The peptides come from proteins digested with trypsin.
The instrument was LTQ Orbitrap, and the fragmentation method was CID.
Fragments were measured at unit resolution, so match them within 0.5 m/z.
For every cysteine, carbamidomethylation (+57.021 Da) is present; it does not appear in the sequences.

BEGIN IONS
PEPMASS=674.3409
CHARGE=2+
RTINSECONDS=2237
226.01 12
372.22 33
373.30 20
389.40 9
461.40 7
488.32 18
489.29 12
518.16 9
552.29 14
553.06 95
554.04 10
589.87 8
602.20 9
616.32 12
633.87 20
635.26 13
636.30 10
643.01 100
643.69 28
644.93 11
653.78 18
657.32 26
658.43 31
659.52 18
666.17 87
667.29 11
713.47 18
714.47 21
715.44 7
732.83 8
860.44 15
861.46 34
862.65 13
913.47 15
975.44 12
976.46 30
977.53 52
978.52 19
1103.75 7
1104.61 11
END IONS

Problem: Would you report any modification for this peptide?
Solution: Yes. Reportable: oxidation on M1.

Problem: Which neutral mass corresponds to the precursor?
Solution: A neutral mass of 1346.667 Da follows from (m/z − 1.00728) × 2.

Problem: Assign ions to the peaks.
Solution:
372.22  y(3)
616.32  y(5)
713.47  y(6)
860.44  y(7)
975.44  y(8)
1103.75  y(9)
552.29  y(9)(2+)
635.26  b(5)
976.46  b(8)
488.32  b(4) or y(8)(2+)
666.17  parent-17(2+)

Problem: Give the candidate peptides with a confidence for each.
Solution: M[+15.9949]PKDFPPFPQK - secure, 99%

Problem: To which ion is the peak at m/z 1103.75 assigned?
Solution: mz=1103.75; ion=y(9); description=the last 9 residues (KDFPPFPQK), charge 1+

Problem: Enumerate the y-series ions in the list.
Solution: y3, y5, y6, y7, y8 and y9.